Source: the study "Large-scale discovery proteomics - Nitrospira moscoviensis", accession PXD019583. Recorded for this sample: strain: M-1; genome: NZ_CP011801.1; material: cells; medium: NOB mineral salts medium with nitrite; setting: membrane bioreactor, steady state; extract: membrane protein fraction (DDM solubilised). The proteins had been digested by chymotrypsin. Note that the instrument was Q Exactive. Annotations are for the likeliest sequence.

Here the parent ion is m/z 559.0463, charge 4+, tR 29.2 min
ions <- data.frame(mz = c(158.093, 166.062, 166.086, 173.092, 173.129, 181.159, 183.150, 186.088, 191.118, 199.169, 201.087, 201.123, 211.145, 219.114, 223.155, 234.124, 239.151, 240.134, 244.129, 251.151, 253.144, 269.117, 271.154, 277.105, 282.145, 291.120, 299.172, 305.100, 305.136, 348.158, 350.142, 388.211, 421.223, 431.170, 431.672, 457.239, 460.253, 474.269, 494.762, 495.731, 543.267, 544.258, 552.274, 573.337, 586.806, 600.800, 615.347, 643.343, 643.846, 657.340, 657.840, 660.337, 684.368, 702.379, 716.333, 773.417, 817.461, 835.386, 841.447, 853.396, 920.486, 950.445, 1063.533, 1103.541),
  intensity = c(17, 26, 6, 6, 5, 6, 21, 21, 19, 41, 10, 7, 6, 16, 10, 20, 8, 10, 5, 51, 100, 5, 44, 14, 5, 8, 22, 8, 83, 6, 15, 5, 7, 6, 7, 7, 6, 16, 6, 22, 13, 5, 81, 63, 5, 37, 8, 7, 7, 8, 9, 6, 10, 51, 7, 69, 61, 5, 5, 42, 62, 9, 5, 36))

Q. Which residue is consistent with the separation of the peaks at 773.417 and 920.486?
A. The spacing comes out at 147.069. That corresponds to phenylalanine (F), residue mass 147.068.

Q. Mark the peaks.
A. 474.269 y4 | 573.337 y5 | 702.379 y6 | 773.417 y7 | 920.486 y8 | 251.151 b2 | 388.211 b3 | 615.347 b5 | 841.447 b7 | 421.223 b7(2+) | 494.762 b8(2+) | 1103.541 b9 | 552.274 b9(2+) | 600.800 b10(2+) | 657.340 b11(2+) | 457.239 y4-NH3 | 684.368 y6-H2O | 299.172 b5-H2O(2+) | 543.267 b9-H2O(2+) | 223.155 a2 | 173.092 int AE-CO | 183.150 int PI-CO | 191.118 int FA-CO | 201.087 int AE | 211.145 int PI | 219.114 int FA | 348.158 int FAE | 657.840 b11(2+) 13C

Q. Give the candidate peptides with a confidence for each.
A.
* IHHRAPEFDPIFAEVREGL (confidence 99%)